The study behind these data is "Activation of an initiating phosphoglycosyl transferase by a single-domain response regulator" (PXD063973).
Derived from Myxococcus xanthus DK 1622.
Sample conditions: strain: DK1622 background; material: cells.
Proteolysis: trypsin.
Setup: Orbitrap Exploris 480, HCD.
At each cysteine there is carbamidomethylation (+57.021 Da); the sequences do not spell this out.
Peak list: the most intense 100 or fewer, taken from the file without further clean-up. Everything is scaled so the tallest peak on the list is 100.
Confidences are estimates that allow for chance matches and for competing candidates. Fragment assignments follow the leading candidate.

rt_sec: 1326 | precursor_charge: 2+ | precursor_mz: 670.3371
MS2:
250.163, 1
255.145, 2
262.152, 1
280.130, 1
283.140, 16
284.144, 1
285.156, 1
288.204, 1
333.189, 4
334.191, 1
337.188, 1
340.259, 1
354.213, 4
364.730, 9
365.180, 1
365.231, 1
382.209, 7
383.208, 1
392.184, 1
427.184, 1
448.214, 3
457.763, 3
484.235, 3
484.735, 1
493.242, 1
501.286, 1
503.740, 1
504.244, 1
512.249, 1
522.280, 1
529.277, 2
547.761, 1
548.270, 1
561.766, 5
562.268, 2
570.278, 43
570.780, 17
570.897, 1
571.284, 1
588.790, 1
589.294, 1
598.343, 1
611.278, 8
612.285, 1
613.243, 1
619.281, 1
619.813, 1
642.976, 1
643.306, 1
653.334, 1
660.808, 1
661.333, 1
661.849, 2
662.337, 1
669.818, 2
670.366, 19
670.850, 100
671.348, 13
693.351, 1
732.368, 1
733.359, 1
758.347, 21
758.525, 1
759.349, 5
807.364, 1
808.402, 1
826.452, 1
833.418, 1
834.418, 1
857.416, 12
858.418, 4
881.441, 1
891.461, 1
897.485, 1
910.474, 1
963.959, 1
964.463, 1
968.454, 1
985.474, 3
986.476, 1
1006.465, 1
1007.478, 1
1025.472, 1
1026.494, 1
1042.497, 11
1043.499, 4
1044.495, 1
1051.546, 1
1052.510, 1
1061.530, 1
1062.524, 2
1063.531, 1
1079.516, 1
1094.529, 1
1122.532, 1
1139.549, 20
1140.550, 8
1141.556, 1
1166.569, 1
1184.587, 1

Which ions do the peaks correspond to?
y2 +SR	262.152
y3 +A	333.189
y4 +D	448.214
y5 +Y	611.278
y6 +F	758.347
y7 +V	857.416
y8 +Q	985.474
y8²⁺	493.242
y9 +G	1042.497
y10 +P	1139.549
y10²⁺	570.278
y11²⁺ +V	619.813
b9	1007.478
y8-NH3	968.454
y8-H2O²⁺	484.235
y9-NH3	1025.472
y10-NH3	1122.532
y10-NH3²⁺	561.766
b4-H2O	337.188
p-H2O²⁺	661.333
PGQ internal	283.140
GQV internal	285.156
VPGQ internal	382.209
PGQVF internal	529.277
PGQ internal isotope	284.144
y3 isotope	334.191
VPGQ internal isotope	383.208
y8-H2O²⁺ isotope	484.735
y10-NH3²⁺ isotope	562.268
y10²⁺ isotope	570.780
y10²⁺ 2nd isotope	571.284
y5 isotope	612.285
y6 isotope	759.349
y7 isotope	858.418
y8 isotope	986.476
y9 isotope	1043.499
y9 2nd isotope	1044.495
y10 isotope	1140.550
y10 2nd isotope	1141.556

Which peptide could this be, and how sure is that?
{"TVPGQVFYDASR": 0.99}